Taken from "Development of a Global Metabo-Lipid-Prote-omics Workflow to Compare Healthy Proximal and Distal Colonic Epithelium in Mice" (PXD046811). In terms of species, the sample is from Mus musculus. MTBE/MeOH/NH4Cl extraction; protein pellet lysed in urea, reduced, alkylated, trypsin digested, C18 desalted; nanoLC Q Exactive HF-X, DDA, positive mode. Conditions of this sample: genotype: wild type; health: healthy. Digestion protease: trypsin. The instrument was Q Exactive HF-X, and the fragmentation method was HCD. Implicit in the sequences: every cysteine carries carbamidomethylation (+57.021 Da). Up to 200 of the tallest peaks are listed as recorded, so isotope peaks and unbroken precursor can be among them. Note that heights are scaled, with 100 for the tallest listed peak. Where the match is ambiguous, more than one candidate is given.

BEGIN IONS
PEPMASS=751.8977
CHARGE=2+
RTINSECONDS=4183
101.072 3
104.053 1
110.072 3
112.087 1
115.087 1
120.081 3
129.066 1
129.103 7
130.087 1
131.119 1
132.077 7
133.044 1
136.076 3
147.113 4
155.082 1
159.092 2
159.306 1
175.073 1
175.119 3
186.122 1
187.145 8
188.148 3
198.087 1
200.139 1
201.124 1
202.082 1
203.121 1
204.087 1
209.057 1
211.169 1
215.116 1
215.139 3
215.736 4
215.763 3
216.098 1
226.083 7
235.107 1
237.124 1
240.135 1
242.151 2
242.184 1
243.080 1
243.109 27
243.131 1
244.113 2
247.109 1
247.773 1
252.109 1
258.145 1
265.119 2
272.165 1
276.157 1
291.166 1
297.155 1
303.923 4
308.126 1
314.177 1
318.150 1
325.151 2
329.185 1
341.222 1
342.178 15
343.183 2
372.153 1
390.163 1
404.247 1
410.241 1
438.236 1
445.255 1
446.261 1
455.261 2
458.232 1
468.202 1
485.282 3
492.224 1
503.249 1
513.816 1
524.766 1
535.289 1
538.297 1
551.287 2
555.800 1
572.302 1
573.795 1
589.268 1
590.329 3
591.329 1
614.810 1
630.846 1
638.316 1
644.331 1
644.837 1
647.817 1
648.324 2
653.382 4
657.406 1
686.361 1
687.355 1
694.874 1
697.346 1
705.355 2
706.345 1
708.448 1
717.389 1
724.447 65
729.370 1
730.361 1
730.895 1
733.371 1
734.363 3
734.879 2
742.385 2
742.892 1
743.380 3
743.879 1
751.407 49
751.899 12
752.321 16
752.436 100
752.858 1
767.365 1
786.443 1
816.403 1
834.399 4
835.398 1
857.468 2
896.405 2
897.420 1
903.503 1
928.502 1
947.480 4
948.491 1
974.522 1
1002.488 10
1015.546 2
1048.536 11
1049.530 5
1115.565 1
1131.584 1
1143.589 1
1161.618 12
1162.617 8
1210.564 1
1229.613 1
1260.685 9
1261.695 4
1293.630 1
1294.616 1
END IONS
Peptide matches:
- NQVLTLEDWKEK	99%
Elemental formula: C67H107N17O22
Mass error: +2.1 ppm
Explained intensity: 30%
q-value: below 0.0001
Protein match: Thiopurine S-methyltransferase (Tpmt, O55060)
Precursor neutral mass: 1501.781 Da
Peak annotations: imm Q at 101.072; y1-18 at 129.103; y1-17 at 130.087; y1 at 147.113; imm W at 159.092; a2 at 215.116; b2-17 at 226.083; b2 at 243.109; b2+i at 244.113; y2-18 at 258.145; y2 at 276.157; b3-17 at 325.151; int(QVL) at 341.222; b3 at 342.178; b3+i at 343.183; y3 at 404.247; b4-17 at 438.236; b4 at 455.261; y8^2 at 524.766; b5-18 at 538.297; y9-18^2 at 572.302; y4 at 590.329; y4+i at 591.329; y10^2 at 630.846; y11-17^2 at 686.361; y5-18 at 687.355; y11^2 at 694.874; y5 at 705.355; p-17^2 at 743.380; p-17^2+i at 743.879; p^2 at 751.899; y6 at 834.399; y6+i at 835.398; y7 at 947.480; y7+i at 948.491; y8 at 1048.536; y9 at 1161.618; y9+i at 1162.617; y10 at 1260.685; y10+i at 1261.695
Another precursor seems to contribute: SSSQIPSPCLICR [z=2] - b2 at 175.073; y1 at 175.119; b4 at 390.163; b5 at 503.249; y8 at 1002.488; y9 at 1115.565